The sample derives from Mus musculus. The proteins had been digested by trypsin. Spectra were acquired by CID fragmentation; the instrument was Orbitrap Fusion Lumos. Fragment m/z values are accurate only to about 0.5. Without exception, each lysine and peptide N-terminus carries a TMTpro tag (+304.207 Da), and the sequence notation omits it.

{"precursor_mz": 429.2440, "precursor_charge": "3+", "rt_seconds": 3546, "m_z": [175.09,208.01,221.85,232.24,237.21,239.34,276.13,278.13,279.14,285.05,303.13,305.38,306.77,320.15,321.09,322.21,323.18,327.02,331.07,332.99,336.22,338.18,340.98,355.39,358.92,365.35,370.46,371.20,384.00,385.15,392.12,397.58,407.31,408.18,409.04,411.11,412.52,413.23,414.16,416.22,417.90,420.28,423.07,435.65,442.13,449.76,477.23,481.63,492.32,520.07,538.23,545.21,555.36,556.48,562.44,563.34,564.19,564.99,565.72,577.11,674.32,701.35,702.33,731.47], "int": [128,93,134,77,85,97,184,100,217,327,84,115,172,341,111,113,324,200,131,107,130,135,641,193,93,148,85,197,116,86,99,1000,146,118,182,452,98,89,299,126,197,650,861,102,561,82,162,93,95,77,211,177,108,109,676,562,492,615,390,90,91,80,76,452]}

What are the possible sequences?
HLGEELQR
How sure: high, 99%

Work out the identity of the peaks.
175.09 = y1, 303.13 = y2, 416.22 = y3, 545.21 = y4, 674.32 = y5, 731.47 = y6, 442.13 = b1, 221.85 = b1(2+), 555.36 = b2, 278.13 = b2(2+), 306.77 = b3(2+), 371.20 = b4(2+), 435.65 = b5(2+), 492.32 = b6(2+), 556.48 = b7(2+), 285.05 = y2-H2O

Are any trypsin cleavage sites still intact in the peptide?
No, none.

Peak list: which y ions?
y1, y2, y3, y4, y5 and y6.